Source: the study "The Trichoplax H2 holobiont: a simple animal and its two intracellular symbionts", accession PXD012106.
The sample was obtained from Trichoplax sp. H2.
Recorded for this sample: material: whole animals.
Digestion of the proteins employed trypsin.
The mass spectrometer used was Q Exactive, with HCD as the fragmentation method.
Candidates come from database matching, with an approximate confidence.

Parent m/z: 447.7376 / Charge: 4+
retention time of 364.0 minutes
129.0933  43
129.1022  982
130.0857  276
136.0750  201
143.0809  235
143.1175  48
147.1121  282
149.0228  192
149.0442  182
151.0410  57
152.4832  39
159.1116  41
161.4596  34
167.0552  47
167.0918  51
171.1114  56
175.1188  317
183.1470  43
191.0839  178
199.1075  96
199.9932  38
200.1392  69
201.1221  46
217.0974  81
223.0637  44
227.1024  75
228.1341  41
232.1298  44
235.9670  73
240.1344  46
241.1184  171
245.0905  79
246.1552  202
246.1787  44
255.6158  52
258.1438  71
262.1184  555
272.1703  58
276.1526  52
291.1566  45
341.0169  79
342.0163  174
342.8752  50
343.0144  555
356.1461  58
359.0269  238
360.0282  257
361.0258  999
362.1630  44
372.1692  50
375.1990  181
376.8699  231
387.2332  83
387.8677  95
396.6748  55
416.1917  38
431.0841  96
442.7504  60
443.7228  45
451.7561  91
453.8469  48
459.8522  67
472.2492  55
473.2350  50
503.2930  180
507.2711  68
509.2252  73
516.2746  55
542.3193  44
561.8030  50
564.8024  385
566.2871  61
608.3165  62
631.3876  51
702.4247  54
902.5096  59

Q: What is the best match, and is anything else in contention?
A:
#1 FNIPTSPEEAAKKEAR (confident)

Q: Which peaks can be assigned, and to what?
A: 175.1188: y1, 245.0905: b2-NH3, 246.1552: y2, 262.1184: b2, 356.1461: internal PEE, 375.1990: b3, 376.8699: y10+++, 387.2332: y7++, 442.7504: y8-H2O++, 451.7561: y8++, 472.2492: b4, 503.2930: y4, 507.2711: y9-H2O++, 516.2746: y9++, 564.8024: y10++, 608.3165: y11++, 631.3876: y5, 702.4247: y6, 902.5096: y8

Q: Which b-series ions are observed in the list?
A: b2, b3 and b4.

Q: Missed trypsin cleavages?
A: Missed cleavages: 2; C-terminal to K12 and K13.

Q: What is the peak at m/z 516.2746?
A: m/z 516.2746 is assigned as y9++, that is, the last 9 residues (EEAAKKEAR), charge 2+.